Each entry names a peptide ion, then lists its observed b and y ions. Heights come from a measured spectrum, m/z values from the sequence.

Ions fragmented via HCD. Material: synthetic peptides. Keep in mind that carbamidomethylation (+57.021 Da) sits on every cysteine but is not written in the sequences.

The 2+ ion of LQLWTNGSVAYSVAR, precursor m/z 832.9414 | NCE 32
- 175.119,7 <y1>
- 242.150,100 <b2>
- 246.156,5 <y2>
- 345.224,3 <y3>
- 355.234,30 <b3>
- 432.257,12 <y4>
- 541.313,5 <b4>
- 595.320,11 <y5>
- 642.361,3 <b5>
- 666.357,21 <y6>
- 765.425,11 <y7>
- 852.457,11 <y8>
- 909.479,30 <y9>
- 1023.522,42 <y10>
- 1124.569,80 <y11>
- 1310.649,50 <y12>
- 1423.733,37 <y13>

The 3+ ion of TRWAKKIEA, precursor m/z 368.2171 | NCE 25
- 219.098,2 <y2>
- 222.621,4 <b3 2+>
- 258.156,16 <b2>
- 294.689,5 <y5 2+>
- 322.187,2 <b5 2+>
- 330.208,8 <y6 2+>
- 386.235,35 <b6 2+>
- 423.248,5 <y7 2+>
- 442.777,54 <b7 2+>
- 444.235,17 <b3>
- 460.277,19 <y4>
- 501.298,8 <y8 2+>
- 507.298,100 <b8 2+>
- 515.273,31 <b4>
- 588.372,21 <y5>
- 643.367,26 <b5>
- 659.409,3 <y6>
- 771.462,9 <b6>

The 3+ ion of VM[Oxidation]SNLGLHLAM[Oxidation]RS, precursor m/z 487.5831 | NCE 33
- 106.050,4 <y1>
- 247.111,38 <b2>
- 262.151,9 <y2>
- 297.157,7 <y5 2+>
- 334.143,4 <b3>
- 365.687,49 <y6 2+>
- 409.186,11 <y3>
- 422.229,11 <y7 2+>
- 434.721,7 <b8 2+>
- 448.186,2 <b4>
- 450.740,40 <y8 2+>
- 480.223,51 <y4>
- 507.282,36 <y9 2+>
- 564.303,24 <y10 2+>
- 593.308,49 <y5>
- 600.299,2 <b11 2+>
- 607.819,100 <y11 2+>
- 681.337,40 <y12 2+>
- 730.366,36 <y6>
- 731.376,11 <b7>
- 843.451,7 <y7>
- 900.472,22 <y8>
- 1013.556,4 <y9>

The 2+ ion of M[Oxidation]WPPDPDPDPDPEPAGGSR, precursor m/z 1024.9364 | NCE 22
- 175.119,1 <y1>
- 334.122,3 <b2>
- 431.175,2 <b3>
- 544.284,2 <y6>
- 643.254,12 <b5>
- 703.813,2 <y14 2+>
- 770.379,11 <y8>
- 855.334,2 <b7>
- 858.379,100 <y17 2+>
- 982.459,10 <y10>
- 1067.414,3 <b9>
- 1194.539,7 <y12>
- 1279.494,3 <b11>
- 1309.566,1 <y13>
- 1406.618,18 <y14>
- 1505.589,2 <b13>
- 1618.698,3 <y16>
- 1715.751,4 <y17>

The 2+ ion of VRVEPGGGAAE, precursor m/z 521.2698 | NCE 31
- 148.060,61 <y1>
- 219.098,59 <y2>
- 256.177,2 <b2>
- 290.135,2 <y3>
- 347.156,1 <y4>
- 348.195,6 <b7 2+>
- 355.245,2 <b3>
- 376.706,29 <b8 2+>
- 412.225,24 <b9 2+>
- 447.743,6 <b10 2+>
- 484.288,31 <b4>
- 558.252,16 <y7>
- 581.341,2 <b5>
- 638.362,5 <b6>
- 695.383,6 <b7>
- 752.405,64 <b8>
- 823.442,100 <b9>
- 894.479,43 <b10>
- 942.464,2 <y10>

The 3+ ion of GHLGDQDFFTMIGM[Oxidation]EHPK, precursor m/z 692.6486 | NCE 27
- 147.113,8 <y1>
- 195.088,40 <b2>
- 244.166,30 <y2>
- 308.172,20 <b3>
- 362.156,3 <b7 2+>
- 381.224,6 <y3>
- 414.208,14 <y7 2+>
- 435.691,4 <b8 2+>
- 479.728,8 <y8 2+>
- 480.220,6 <b5>
- 509.225,7 <b9 2+>
- 510.267,3 <y4>
- 530.252,16 <y9 2+>
- 559.749,24 <b10 2+>
- 603.786,10 <y10 2+>
- 625.269,3 <b11 2+>
- 657.302,9 <y5>
- 677.320,3 <y11 2+>
- 714.324,100 <y6>
- 723.306,34 <b7>
- 798.863,7 <y13 2+>
- 827.408,58 <y7>
- 856.376,3 <y14 2+>
- 870.374,48 <b8>
- 884.887,18 <y15 2+>
- 916.890,9 <b16 2+>
- 941.429,28 <y16 2+>
- 958.448,38 <y8>
- 1017.442,20 <b9>
- 1059.496,42 <y9>
- 1118.490,26 <b10>
- 1206.565,13 <y10>
- 1249.531,22 <b11>

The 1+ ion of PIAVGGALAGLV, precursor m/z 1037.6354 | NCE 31
- 211.144,31 <b2>
- 282.181,100 <b3>
- 381.250,53 <b4>
- 438.271,29 <b5>
- 495.293,36 <b6>
- 566.330,94 <b7>
- 679.414,62 <b8>
- 750.451,39 <b9>
- 756.461,12 <y9>
- 807.472,29 <b10>
- 920.556,19 <b11>

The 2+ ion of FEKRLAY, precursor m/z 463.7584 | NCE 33
- 182.081,100 <y1>
- 253.118,14 <y2>
- 277.118,10 <b2>
- 281.161,2 <b4 2+>
- 325.703,7 <y5 2+>
- 366.202,3 <y3>
- 373.221,6 <b6 2+>
- 390.224,7 <y6 2+>
- 522.303,13 <y4>
- 561.314,8 <b4>
- 650.398,73 <y5>
- 674.398,4 <b5>
- 779.441,47 <y6>